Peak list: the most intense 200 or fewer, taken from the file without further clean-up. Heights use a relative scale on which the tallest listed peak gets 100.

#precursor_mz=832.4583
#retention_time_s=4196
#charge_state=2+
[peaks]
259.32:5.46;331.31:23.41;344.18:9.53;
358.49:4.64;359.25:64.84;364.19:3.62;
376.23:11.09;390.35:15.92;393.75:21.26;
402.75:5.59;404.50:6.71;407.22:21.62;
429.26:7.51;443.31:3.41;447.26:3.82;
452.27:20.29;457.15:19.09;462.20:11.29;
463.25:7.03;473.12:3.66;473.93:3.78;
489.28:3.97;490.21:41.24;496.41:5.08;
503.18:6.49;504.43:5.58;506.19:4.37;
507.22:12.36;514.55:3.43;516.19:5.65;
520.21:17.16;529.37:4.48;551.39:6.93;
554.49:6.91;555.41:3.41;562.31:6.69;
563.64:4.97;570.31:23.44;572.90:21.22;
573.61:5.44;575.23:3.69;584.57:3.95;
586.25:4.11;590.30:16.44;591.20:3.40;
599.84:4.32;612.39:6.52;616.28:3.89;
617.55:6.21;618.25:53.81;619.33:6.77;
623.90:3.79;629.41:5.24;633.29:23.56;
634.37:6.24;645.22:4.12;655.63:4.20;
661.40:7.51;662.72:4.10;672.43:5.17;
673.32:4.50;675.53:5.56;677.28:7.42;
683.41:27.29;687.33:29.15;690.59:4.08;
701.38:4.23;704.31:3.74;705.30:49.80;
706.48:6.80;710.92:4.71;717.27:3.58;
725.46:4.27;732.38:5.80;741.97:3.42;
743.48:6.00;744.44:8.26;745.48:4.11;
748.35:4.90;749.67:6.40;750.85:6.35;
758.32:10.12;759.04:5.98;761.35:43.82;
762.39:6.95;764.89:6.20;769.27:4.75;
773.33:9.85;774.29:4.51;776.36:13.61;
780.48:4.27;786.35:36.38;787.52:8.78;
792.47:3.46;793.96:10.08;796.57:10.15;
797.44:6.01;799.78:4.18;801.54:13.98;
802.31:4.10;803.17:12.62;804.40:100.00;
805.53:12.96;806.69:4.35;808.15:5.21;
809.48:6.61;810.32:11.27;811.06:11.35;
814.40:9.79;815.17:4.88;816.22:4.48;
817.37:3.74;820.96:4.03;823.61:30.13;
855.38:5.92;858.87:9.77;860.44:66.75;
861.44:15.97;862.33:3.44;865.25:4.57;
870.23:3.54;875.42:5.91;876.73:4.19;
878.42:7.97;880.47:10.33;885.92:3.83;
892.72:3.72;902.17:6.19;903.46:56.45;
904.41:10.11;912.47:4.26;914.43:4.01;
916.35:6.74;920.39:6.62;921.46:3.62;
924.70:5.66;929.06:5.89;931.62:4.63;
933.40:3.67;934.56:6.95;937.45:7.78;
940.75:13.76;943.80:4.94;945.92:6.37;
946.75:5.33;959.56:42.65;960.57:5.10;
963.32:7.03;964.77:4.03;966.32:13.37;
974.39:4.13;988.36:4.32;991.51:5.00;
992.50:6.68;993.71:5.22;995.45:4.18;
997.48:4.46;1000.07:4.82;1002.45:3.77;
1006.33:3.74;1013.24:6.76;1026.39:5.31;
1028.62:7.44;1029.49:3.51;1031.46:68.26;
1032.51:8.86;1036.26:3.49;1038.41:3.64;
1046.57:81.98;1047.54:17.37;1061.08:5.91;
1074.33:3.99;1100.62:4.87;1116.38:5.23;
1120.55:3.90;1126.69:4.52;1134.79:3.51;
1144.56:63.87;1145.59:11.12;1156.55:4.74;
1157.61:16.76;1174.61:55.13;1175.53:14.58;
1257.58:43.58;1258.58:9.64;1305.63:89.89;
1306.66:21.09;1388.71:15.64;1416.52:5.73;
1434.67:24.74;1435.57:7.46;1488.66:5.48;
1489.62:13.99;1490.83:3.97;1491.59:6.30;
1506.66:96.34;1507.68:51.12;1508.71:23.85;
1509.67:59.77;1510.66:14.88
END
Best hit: [+229.1629]-EMQSVVQLIMTR 99%
Modifications: a TMT 6/10/11-plex tag on the N-terminus; Elemental formula: C68[13C]4H127N18[15N]O21S2; Theoretical neutral mass: 1662.9000 Da; Precursor error: +1.2 ppm; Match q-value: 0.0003; Source protein: ESF1 homolog (ESF1, Q9H501); Residues: 209-220; Protein's organism: Homo sapiens; Stretches of unproven order: none
Ions assigned: y3 at 407.22; y4 at 520.21; y5 at 633.29; y6 at 761.35; y7 at 860.44; y8 at 959.56; y9 at 1046.57; y10 at 1174.61; y11 at 1305.63; b1 at 359.25; b2 at 490.21; b3 at 618.25; b4 at 705.30; b5 at 804.40; b6 at 903.46; b7 at 1031.46; b8 at 1144.56; b9 at 1257.58; b10 at 1388.71; b11 at 1489.62; y4-17 at 503.18; y5-17 at 616.28; y10-18 at 1156.55; y10-17 at 1157.61; b4-18 at 687.33; b5-18 at 786.35; a1 at 331.31; a2 at 462.20; a3 at 590.30; a4 at 677.28; a5 at 776.36; prec-18^2 at 823.61; b3+i at 619.33; y5+i at 634.37; b4+i at 706.48; y6+i at 762.39; b5-18+i at 787.52; b5+i at 805.53; y7+i at 861.44; b6+i at 904.41; y8+i at 960.57; b7+i at 1032.51; y9+i at 1047.54; b8+i at 1145.59; y10+i at 1175.53; b9+i at 1258.58; y11+i at 1306.66

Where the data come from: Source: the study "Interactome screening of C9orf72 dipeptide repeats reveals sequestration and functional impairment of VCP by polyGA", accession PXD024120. Taxon: Homo sapiens. Sample details: strain: HEK293T; material: cells; extract: streptavidin pull-down of biotinylated proteins; mixed conditions: BioID2 alone, BioID2-polyGP, -polyGA, -polyPA, -polyGR, -polyPR, pools. Protease for the digest: trypsin. For these measurements the instrument was Orbitrap Fusion Lumos and fragmentation was done by CID. Expect fragment mass errors of up to 0.5 m/z.